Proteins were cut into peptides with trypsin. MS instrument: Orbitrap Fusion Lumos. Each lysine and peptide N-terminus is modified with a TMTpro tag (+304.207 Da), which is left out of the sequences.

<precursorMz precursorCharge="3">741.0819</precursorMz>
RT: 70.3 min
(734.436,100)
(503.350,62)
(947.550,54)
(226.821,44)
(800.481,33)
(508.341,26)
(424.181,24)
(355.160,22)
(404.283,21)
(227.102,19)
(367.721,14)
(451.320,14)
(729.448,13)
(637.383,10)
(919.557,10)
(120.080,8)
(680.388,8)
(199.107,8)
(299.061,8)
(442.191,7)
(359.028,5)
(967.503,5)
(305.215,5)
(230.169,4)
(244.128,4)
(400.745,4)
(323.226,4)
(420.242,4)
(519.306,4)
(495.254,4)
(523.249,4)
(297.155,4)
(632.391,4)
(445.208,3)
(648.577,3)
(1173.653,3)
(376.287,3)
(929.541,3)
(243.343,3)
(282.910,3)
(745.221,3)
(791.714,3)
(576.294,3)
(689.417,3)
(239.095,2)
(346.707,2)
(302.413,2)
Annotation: {"y1 +K": 451.32, "y2 +G": 508.34, "y3 +E": 637.38, "y4 +P": 734.44, "y4 2+": 367.72, "b1 +V": 404.28, "b2 +V": 503.35, "b4 +PE": 729.45, "b5 +A": 800.48, "b6 +F": 947.55, "b8 +PE": 1173.65, "b6-H2O": 929.54, "a1": 376.29, "a6": 919.56, "int. PE-CO": 199.11, "int. PE": 227.10, "int. PEQ": 355.16, "int. PEQS": 442.19, "int. PEAF": 445.21, "imm F": 120.08, "whole tag": 305.22}
Possible peptides:
- VVPEAFPEQSVPEGK (99%)
Mods: only the fixed ones | Formula: C89[13C]14H163N19[15N]4O30 | Monoisotopic mass: 2220.2287 Da | Error: -2.2 ppm | Intensity explained: 73% | Bond coverage: 10 of 14 | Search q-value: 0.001 | Observed mass: 2220.224 Da | Order not fixed by the main ion series: P3-E4, P7-E8, Q9-V11